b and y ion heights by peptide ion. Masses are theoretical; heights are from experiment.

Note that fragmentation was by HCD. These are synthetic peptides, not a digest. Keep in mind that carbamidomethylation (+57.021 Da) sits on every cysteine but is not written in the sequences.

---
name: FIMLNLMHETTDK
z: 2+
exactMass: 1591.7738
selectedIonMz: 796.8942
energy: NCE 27
mz: [147.113,261.160,262.140,363.187,392.200,601.298,666.818,723.360,730.337,861.377,974.461,1088.504,1129.553,1201.588,1332.629]
intensity: [18.91,66.89,15.80,17.93,34.38,26.03,100.00,19.06,40.62,36.96,26.93,58.74,15.04,50.88,63.04]
ion: ["y1","b2","y2","y3","b3","y10^2","y11^2","y12^2","y6","y7","y8","y9","b9","y10","y11"]

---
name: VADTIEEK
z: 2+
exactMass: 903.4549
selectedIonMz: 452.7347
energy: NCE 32
mz: [147.113,171.113,276.155,286.140,387.187,405.198,518.282,619.330,734.357,805.394]
intensity: [29.52,43.12,27.00,6.46,26.73,26.56,17.40,37.52,100.00,93.70]
ion: ["y1","b2","y2","b3","b4","y3","y4","y5","y6","y7"]

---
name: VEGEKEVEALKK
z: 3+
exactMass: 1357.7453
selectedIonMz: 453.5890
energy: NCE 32
mz: [147.113,229.118,230.168,275.208,336.664,344.224,388.292,415.182,459.329,472.792,537.314,543.277,565.824,588.372,630.346,672.320,687.440,771.388,816.483,944.578]
intensity: [33.35,28.42,2.09,24.90,2.05,1.86,9.16,1.53,19.93,28.66,4.50,6.67,100.00,18.66,79.93,13.92,19.31,1.81,22.31,10.35]
ion: ["y1","b2","y4^2","y2","b6^2","y6^2","y3","b4","y4","y8^2","y9^2","b5","y10^2","y5","y11^2","b6","y6","b7","y7","y8"]

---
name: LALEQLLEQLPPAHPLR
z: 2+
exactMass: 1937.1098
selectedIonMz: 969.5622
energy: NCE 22
mz: [175.119,185.128,385.256,427.255,522.315,555.314,668.398,690.405,756.438,781.482,787.457,820.960,877.502,900.541,910.524,1028.600,1038.583,1151.667,1157.643,1270.727,1383.811,1416.810,1553.869,1764.005]
intensity: [7.68,1.44,21.48,1.29,12.16,3.91,9.39,5.95,2.72,7.20,100.00,3.83,5.20,11.26,8.95,9.48,22.34,50.29,10.70,7.71,2.48,1.92,11.94,3.13]
ion: ["y1","b2","y3","b4","y4","b5","b6","y6","y13^2","b7","y7","y14^2","y15^2","y8","b8","y9","b9","b10","y10","y11","y12","b13","b14","b16"]

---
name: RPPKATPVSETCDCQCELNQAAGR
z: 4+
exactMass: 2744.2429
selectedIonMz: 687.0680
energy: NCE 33
mz: [175.119,232.140,254.161,303.178,326.200,374.215,424.261,442.227,479.309,502.273,532.298,533.913,550.346,576.599,582.822,616.316,629.943,651.394,662.838,720.351,729.400,791.352,800.366,847.515,858.443,864.396,944.411,1008.932,1018.473,1063.589]
intensity: [14.45,40.94,8.99,36.40,8.40,50.44,18.81,3.71,3.75,36.52,29.20,4.77,5.19,4.50,39.58,100.00,5.11,20.91,21.18,83.59,74.76,11.35,33.74,15.41,53.27,27.71,8.86,20.53,45.41,9.69]
ion: ["y1","y2","b2","y3","b6^2","y4","b8^2","b12^3","b4","y5","b10^2","b14^3","b5","b15^3","b11^2","y6","b16^3","b6","b12^2","b13^2","y7","b20^3","b14^2","b8","y8","b15^2","b16^2","b17^2","y9","b10"]

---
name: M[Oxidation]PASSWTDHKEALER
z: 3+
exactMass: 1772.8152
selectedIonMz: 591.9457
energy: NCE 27
mz: [175.119,245.095,304.162,316.133,373.214,403.165,417.246,441.743,488.283,490.197,499.257,515.208,549.781,579.256,617.325,642.820,686.336,729.852,735.838,745.420,765.371,800.359,813.897,882.479,892.351,997.506,1029.409,1098.554]
intensity: [10.36,33.35,1.96,21.62,8.55,6.54,2.91,98.88,10.28,2.20,7.93,3.64,21.68,8.28,33.59,18.32,34.35,100.00,1.12,14.26,89.75,3.23,75.73,4.65,13.22,2.55,1.31,2.67]
ion: ["y1","b2","y2","b3","y6^2","b4","y3","y7^2","y4","b5","y8^2","b9^2","y9^2","b10^2","y5","y10^2","y11^2","y12^2","b13^2","y6","y13^2","b14^2","y14^2","y7","b8","y8","b9","y9"]

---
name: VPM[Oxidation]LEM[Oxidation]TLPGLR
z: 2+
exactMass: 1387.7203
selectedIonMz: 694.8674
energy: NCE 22
mz: [175.119,197.128,288.203,344.164,345.224,442.277,457.248,466.747,555.361,586.291,596.807,645.333,656.409,733.326,803.444,834.374,932.487,947.458,1044.510,1045.571,1192.606,1214.616]
intensity: [6.33,4.35,1.29,4.37,1.97,44.63,5.46,0.81,5.65,7.17,17.66,100.00,5.35,4.33,8.11,2.57,11.33,16.77,0.96,10.46,5.81,3.00]
ion: ["y1","b2","y2","b3","y3","y4","b4","y8^2","y5","b5","y10^2","y11^2","y6","b6","y7","b7","y8","b8","b9","y9","y10","b11"]

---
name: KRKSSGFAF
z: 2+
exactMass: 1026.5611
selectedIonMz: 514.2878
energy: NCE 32
mz: [166.086,237.123,285.203,294.185,322.696,396.230,413.298,431.748,500.330,587.362,644.384,743.372,791.452,862.489,899.473]
intensity: [35.72,20.89,1.92,1.01,1.73,34.94,1.59,100.00,0.87,1.55,9.17,1.82,25.27,16.82,2.38]
ion: ["y1","y2","b2","b5^2","b6^2","b7^2","b3","b8^2","b4","b5","b6","y7","b7","b8","y8"]

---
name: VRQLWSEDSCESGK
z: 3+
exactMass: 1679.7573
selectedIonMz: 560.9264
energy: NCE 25
mz: [147.113,204.134,249.163,256.177,290.623,291.166,334.139,342.203,384.235,385.719,391.653,420.209,450.240,456.174,497.319,499.690,507.754,551.270,580.240,592.730,631.285,649.272,667.272,683.399,770.431,782.299,899.473,911.341,998.373,1014.500,1101.532,1184.452]
intensity: [8.35,10.53,1.18,6.27,4.24,20.32,7.74,44.82,10.22,19.37,7.31,16.26,5.52,4.45,96.88,14.31,8.00,4.54,28.74,5.66,1.36,3.10,49.95,80.08,32.37,100.00,12.04,39.70,69.29,6.11,1.57,3.96]
ion: ["y1","y2","b4^2","b2","y5^2","y3","y6^2","b5^2","b3","b6^2","y7^2","y4","b7^2","y8^2","b4","y9^2","b8^2","b9^2","y5","y10^2","b10^2","y11^2","y6","b5","b6","y7","b7","y8","y9","b8","b9","y10"]

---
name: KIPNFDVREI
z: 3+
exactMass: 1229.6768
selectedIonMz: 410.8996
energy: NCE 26
mz: [132.102,242.186,339.239,417.246,453.282,495.256,516.314,600.350,631.341,715.377,778.409,892.452]
intensity: [11.36,17.41,4.07,35.16,39.67,7.18,100.00,3.72,61.43,5.47,10.19,3.99]
ion: ["y1","b2","b3","y3","b4","y8^2","y4","b5","y5","b6","y6","y7"]